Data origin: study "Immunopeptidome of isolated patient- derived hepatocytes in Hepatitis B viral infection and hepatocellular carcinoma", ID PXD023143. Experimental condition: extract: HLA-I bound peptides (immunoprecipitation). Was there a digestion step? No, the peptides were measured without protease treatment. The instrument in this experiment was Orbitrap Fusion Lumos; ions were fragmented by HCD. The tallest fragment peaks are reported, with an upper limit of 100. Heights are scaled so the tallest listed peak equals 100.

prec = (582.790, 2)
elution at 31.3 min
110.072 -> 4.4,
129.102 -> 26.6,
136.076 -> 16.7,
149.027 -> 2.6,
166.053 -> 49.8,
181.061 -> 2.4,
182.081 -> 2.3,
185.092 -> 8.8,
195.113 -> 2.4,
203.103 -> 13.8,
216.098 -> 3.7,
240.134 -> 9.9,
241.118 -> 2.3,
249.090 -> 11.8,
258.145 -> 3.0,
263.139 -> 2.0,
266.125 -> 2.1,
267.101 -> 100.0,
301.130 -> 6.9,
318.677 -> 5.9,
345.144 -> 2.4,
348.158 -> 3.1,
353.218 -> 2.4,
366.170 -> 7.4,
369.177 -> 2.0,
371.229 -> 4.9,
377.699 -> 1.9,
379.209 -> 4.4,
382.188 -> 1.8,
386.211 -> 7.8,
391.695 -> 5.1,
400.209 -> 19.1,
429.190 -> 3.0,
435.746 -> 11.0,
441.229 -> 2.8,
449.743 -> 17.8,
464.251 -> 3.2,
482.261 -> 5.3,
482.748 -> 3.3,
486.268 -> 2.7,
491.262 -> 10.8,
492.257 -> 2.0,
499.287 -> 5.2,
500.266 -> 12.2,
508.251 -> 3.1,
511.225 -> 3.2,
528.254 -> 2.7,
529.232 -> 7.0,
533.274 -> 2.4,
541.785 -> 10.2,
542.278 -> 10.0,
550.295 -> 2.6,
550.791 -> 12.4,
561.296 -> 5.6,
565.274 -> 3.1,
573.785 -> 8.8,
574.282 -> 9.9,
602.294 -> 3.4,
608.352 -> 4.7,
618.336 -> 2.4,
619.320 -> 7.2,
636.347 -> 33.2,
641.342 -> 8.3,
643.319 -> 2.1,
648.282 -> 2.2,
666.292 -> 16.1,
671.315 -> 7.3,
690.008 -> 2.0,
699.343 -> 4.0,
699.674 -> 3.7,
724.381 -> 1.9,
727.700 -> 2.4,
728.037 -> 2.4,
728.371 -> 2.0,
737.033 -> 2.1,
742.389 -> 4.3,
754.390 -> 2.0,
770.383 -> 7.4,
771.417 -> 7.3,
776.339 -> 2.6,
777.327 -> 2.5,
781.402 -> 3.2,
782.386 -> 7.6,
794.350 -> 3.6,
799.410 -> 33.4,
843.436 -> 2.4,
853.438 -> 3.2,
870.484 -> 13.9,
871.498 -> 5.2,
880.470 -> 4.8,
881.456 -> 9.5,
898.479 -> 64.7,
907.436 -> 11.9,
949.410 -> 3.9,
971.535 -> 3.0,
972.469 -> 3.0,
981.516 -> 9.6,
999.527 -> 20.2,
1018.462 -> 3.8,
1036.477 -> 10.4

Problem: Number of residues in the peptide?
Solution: Peptide length = 9 residues.

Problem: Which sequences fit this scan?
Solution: KELQHYVTM[+15.9949]
Match confidence: 0.99

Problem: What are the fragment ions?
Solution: imm(H) 110.072, imm(Y) 136.076, y1 166.053, y2-CH4SO 203.103, b2-H2O 240.134, b2-NH3 241.118, y2-H2O 249.090, b2 258.145, internal-YV 263.139, internal-QH 266.125, y2 267.101, internal-HY 301.130, b5++ 318.677, y3-H2O 348.158, b3-H2O 353.218, y3 366.170, b3 371.229, internal-LQH 379.209, b6-NH3++ 391.695, b6++ 400.209, internal-QHY 429.190, b7-NH3++ 441.229, b7++ 449.743, b4-NH3 482.261, b8-H2O++ 491.262, b4 499.287, b8++ 500.266, internal-ELQH 508.251, y4-H2O 511.225, internal-QHYV 528.254, y4 529.232, prec-CH4SO++ 550.791, prec-H2O++ 573.785, prec-NH3++ 574.282, y5-CH4SO 602.294, a5 608.352, b5-H2O 618.336, b5-NH3 619.320, b5 636.347, y5-H2O 648.282, y5 666.292, a6 771.417, y6-H2O 776.339, y6-NH3 777.327, b6-H2O 781.402, b6-NH3 782.386, y6 794.350, b6 799.410, y7-CH4SO 843.436, a7 870.484, b7-H2O 880.470, b7-NH3 881.456, b7 898.479, y7 907.436, a8 971.535, b8-H2O 981.516, b8 999.527, y8-H2O 1018.462, y8 1036.477

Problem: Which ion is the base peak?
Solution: At m/z 267.101 the ion is y2, which denotes the last 2 residues (TM), charge 1+.

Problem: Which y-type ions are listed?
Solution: y1, y2, y3, y4, y5, y6, y7 and y8.